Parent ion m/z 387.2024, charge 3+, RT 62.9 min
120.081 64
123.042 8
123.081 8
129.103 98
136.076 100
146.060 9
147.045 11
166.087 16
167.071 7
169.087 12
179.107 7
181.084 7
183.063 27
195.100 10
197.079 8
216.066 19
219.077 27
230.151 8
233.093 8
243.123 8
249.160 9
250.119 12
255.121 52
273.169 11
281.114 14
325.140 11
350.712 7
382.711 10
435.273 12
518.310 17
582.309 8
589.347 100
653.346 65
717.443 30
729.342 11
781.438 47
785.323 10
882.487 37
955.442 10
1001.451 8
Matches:
1. NYTKAM(+15.99)RLF (confidence 99%)
Mods: oxidation on M6
Chemical formula: C52H82N14O14S
Monoisotopic mass: 1158.5856 Da
Error: -0.2 ppm
Cleavages seen: 6 of 8
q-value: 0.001
Source protein: Acireductone dioxygenase (ADI1, Q9BV57)
Location: 141-149
Precursor neutral mass: 1158.585 Da
Residues the ladder does not order: N1-Y2, R7-L8
Peaks accounted for:
120.081 imm F
136.076 imm Y
166.087 y1
250.119 a2
382.711 y6-NH3++
435.273 y3
518.310 y4-CH4SO
582.309 y4
589.347 y5-CH4SO
653.346 y5
717.443 y6-CH4SO
781.438 y6
882.487 y7

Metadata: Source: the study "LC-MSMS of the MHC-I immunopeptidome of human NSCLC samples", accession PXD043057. Sample from Homo sapiens. The sample: material: lung tumor tissue; clinical group: non-small cell lung carcinoma; extract: MHC class I immunoprecipitation (W6/32), eluted peptides. Data were acquired on peptides that had not been treated with a protease. Measurements were performed with orbitrap as the instrument.